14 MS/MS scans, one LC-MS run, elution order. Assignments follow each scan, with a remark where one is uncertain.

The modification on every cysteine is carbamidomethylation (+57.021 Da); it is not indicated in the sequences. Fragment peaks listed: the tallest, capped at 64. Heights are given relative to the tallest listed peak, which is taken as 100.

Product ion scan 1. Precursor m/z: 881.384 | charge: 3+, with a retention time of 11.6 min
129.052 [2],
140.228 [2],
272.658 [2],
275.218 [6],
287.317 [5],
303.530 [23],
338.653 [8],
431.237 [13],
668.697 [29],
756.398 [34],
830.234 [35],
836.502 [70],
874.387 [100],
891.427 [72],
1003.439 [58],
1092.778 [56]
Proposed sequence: (pyro)-QQQQQHGGAGGNM(ox)SSQQAM(ox)LEQQR, probability 60%
Fragment assignments: y3 431.237, y6-CH4SO 756.398, y7 891.427, b10 1003.439

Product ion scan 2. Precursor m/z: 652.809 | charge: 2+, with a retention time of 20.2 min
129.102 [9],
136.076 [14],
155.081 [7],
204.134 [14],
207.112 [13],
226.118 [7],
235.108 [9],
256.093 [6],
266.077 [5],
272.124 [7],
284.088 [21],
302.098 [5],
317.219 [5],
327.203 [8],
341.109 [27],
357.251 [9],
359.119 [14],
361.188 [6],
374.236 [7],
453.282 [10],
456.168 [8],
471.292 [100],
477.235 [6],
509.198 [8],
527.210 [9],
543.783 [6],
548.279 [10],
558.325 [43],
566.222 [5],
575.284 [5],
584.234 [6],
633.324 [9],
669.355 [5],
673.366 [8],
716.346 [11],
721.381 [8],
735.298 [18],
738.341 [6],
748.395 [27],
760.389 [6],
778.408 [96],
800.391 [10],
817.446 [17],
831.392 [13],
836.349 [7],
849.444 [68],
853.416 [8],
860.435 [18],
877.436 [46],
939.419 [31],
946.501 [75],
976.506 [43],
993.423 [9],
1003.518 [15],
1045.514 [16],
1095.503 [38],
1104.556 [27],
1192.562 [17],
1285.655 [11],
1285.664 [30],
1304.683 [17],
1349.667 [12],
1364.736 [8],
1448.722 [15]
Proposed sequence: unidentified
Several fragments fit a peptide of similar m/z: YAEAAVSSDDKALM(ox)EPLK (3+, m/z 651.99): b2 235.108, y3 357.251, y5 633.324, y7 817.446, y12 1349.667, y13 1448.722

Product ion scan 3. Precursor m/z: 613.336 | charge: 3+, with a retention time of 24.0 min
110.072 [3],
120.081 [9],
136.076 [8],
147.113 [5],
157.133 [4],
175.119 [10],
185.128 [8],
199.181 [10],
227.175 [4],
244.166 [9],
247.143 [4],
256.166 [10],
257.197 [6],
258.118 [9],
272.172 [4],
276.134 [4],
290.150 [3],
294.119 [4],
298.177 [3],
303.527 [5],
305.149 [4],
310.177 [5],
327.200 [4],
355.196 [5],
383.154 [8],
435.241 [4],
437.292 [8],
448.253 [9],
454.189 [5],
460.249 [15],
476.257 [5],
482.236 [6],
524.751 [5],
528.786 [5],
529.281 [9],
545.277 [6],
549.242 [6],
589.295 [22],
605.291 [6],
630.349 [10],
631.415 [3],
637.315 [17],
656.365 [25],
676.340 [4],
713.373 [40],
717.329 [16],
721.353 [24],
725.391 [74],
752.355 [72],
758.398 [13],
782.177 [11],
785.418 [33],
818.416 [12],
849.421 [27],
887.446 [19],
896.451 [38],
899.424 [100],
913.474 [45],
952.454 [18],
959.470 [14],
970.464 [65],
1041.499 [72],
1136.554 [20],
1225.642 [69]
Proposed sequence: LLGLPAHGPAADPQQQPK, probability 55%
Fragment assignments: imm H 110.072, y1 147.113, a2 199.181, b2 227.175, y2 244.166, y3-NH3 355.196, y12^2 637.315, y14^2 721.353, y6 725.391, y11 1136.554
Looks chimeric with: LAAAFYETPSR (2+, m/z 613.31): y1 175.119, b2 185.128, b3 256.166, b4 327.200, y4 460.249, y5 589.295, y6 752.355, y7 899.424, y8 970.464, y9 1041.499

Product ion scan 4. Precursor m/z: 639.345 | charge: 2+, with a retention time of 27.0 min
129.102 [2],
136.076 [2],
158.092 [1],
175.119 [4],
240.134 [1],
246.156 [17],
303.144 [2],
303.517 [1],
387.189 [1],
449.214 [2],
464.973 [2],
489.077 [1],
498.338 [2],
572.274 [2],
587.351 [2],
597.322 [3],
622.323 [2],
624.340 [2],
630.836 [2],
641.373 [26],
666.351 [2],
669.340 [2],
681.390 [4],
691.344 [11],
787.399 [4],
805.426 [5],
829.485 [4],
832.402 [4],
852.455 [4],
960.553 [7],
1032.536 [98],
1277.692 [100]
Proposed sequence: no confident match

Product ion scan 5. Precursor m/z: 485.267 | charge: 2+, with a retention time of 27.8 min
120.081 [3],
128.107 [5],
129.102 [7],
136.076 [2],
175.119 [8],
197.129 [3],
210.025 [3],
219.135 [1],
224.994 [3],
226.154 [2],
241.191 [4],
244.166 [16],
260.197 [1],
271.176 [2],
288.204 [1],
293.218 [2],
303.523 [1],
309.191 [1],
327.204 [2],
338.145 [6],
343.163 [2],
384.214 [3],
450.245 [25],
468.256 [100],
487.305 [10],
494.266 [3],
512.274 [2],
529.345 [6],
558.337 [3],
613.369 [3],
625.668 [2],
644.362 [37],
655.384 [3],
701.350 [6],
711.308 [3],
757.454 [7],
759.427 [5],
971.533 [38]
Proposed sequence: unknown

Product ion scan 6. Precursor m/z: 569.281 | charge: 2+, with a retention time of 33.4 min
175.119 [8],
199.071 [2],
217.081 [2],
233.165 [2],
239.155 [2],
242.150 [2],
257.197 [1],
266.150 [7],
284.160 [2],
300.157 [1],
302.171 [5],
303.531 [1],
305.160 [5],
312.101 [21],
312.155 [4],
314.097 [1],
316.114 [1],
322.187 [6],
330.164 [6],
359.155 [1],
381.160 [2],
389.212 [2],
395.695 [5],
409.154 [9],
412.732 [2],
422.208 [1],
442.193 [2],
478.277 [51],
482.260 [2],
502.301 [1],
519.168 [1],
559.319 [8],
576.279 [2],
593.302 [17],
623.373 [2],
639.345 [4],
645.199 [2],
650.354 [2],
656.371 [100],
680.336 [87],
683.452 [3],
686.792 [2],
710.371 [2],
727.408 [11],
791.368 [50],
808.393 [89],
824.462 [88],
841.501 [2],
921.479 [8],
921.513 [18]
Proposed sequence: unknown

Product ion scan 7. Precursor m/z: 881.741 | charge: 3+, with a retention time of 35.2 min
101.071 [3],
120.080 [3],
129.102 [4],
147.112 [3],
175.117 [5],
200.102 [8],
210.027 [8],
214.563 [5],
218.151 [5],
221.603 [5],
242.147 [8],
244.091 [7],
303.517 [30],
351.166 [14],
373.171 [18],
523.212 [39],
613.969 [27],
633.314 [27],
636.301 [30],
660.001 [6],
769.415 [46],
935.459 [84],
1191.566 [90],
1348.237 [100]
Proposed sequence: no confident match

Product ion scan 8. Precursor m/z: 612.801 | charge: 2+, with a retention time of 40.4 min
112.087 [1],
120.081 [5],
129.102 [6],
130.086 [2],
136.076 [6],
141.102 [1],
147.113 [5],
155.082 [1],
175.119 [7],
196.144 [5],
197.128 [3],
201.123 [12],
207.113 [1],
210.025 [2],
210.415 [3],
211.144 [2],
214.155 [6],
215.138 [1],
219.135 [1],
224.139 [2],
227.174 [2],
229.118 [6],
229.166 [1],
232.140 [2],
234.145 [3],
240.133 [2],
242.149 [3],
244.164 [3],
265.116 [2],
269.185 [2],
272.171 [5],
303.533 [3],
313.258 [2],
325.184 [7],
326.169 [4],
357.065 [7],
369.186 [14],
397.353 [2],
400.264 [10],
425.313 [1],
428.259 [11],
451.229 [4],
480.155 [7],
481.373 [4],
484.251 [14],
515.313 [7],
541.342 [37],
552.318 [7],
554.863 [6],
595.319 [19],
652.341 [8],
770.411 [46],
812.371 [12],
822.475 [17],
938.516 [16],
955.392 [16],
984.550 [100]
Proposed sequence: DIIACGFDVSK, probability 80%
Fragment assignments: imm F 120.081, y1-H2O 129.102, y1-NH3 130.086, y1 147.113, a2 201.123, b2 229.118, y2 234.145, y5 595.319, y6 652.341, y7 812.371

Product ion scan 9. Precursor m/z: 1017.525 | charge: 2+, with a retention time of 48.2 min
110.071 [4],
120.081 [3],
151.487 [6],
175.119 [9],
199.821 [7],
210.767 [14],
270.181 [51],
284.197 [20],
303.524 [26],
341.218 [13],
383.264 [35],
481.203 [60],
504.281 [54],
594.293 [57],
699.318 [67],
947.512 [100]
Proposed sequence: VAVLVDDM(ox)IDTAGTITNAAK, probability 60%
Fragment assignments: b3 270.181, int. AVL 284.197, b4 383.264, y5 504.281, y10 947.512

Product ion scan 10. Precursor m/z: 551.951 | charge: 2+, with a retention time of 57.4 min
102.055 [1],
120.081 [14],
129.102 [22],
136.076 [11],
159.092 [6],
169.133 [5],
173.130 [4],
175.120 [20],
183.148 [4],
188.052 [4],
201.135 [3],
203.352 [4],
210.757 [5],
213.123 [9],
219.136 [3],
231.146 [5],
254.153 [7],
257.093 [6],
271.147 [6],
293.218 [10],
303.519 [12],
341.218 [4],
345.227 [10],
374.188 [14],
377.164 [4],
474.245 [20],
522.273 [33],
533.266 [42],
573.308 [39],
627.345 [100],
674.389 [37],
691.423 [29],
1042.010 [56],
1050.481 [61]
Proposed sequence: unknown

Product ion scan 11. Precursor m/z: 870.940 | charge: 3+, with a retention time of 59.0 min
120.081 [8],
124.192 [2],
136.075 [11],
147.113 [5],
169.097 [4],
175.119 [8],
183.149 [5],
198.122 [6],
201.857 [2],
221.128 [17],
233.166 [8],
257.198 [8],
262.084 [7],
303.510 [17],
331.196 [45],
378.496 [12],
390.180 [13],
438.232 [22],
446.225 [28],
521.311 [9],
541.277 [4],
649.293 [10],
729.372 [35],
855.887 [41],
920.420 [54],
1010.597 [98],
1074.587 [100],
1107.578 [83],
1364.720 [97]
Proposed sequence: unidentified

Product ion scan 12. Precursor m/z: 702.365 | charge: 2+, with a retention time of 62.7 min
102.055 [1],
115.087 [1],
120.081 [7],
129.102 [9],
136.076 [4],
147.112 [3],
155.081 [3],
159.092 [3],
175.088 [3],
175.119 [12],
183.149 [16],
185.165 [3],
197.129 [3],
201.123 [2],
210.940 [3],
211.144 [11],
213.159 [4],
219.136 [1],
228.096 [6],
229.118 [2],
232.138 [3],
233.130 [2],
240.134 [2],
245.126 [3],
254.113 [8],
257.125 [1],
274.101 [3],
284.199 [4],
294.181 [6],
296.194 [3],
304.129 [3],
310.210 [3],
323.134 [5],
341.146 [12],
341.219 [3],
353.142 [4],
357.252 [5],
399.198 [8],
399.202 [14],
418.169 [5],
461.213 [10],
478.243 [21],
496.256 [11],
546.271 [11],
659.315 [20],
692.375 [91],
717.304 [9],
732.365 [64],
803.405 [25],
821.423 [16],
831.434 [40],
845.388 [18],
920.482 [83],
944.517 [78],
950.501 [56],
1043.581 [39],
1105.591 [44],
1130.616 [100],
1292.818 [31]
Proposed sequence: TAGRGRGTAAGTNGR selected as M+1, probability 25%
Fragment assignments: b2-H2O 155.081, y1 175.119, y2 232.138

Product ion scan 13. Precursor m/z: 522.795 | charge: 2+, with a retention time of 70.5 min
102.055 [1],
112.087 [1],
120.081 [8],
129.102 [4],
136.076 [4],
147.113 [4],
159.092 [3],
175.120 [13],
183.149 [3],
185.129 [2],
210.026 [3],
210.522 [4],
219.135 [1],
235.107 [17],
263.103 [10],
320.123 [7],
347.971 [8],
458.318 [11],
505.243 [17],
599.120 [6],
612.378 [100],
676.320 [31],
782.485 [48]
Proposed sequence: DFGLPNLIR, probability 65%
Fragment assignments: imm R-NH3 112.087, imm F 120.081, y1 175.120, a2 235.107, b2 263.103, b3 320.123, y5 612.378, y7 782.485

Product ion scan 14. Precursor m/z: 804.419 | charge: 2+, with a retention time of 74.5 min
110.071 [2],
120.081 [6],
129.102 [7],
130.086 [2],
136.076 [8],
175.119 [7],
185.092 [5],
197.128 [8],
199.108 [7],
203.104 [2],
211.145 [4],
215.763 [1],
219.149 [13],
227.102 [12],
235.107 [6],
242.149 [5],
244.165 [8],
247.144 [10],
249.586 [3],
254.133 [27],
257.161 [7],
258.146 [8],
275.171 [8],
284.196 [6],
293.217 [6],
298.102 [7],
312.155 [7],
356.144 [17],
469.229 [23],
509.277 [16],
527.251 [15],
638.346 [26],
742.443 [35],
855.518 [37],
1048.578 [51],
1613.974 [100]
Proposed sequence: not identified

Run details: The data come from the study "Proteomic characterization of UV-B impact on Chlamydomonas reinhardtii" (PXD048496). The origin of the sample is Chlamydomonas reinhardtii. Conditions of this sample: material: cells, membrane-enriched pellet; treatment: control (UV-B blocked); time: 16 h; medium: High Salt Medium. Digestion was done with trypsin. Instrument: Q Exactive HF.